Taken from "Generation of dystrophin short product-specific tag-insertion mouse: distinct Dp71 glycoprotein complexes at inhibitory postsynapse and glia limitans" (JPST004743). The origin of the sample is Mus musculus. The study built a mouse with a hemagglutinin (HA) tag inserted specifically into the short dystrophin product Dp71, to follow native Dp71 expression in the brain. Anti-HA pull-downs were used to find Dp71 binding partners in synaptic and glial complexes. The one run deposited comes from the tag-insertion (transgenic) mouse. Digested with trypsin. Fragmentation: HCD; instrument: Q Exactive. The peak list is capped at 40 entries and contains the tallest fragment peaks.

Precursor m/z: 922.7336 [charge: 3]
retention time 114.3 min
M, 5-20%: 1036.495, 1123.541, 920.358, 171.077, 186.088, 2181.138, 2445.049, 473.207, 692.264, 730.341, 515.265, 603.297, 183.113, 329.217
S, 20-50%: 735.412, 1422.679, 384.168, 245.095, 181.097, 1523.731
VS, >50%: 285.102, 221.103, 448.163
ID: M[+15.9949]HYPM[+15.9949]VEYC[+57.0215]TPTTSGEDVRDFAK
Confidence: 90%
Mods: oxidation on M1, oxidation on M5 and carbamidomethylation on C9; Chemical formula: C118H176N30O41S3; Calculated monoisotopic mass: 2765.1771 Da; Mass error: +0.7 ppm; Matched intensity: 82%; Bond coverage: 10 of 22; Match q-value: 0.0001; Protein: Dystrophin (Dmd, P11531); Location: 3345-3367; Taxon: Mus musculus; Neutral mass: 2765.179 Da; Order not fixed by the main ion series: M1-H2, P4-M5, V6-E7, Y8-C9, P11-T13, G15-D17, V18-D20, F21-K23
Fragment assignments: b_2 = 285.10 | b_2-64 = 221.10 | b_3 = 448.16 | y_6 = 735.41 | y_13 = 1422.68 | b_3-64 = 384.17 | internal PM[+15.9949] = 245.10 | y_14 = 1523.73 | y_9 = 1036.50 | y_10 = 1123.54 | b_7 = 920.36 | internal PM[+15.9949]VE = 473.21 | b_5 = 692.26 | y_3^2 = 183.11